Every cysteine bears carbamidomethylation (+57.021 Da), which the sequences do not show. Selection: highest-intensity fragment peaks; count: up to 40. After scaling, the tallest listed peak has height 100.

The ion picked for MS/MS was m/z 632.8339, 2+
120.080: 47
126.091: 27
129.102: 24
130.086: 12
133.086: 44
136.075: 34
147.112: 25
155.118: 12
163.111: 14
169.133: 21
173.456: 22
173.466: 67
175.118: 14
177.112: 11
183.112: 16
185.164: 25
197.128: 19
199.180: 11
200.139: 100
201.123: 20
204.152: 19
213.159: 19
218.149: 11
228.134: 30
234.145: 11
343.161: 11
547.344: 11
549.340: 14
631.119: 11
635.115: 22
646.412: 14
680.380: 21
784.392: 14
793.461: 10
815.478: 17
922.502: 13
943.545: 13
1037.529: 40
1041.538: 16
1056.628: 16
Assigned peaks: y1 +K = 147.11; y2 +A = 218.15; y5 +AFL = 549.34; y6 +M = 680.38; y7 +L = 793.46; y8 +E = 922.50; y9 +D = 1037.53; b2 +NL = 228.13; b3 +D = 343.16; y1-H2O = 129.10; y1-NH3 = 130.09; y2-NH3 = 201.12; a2 = 200.14; immonium F = 120.08
Ranking: {"NLDELMAFLAK": "high"}
Explained intensity: 42%
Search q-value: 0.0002
Residues whose order the peaks leave open: N1-L2, A7-L9

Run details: Digested with trypsin. For these measurements the instrument was Orbitrap Fusion and fragmentation was done by HCD.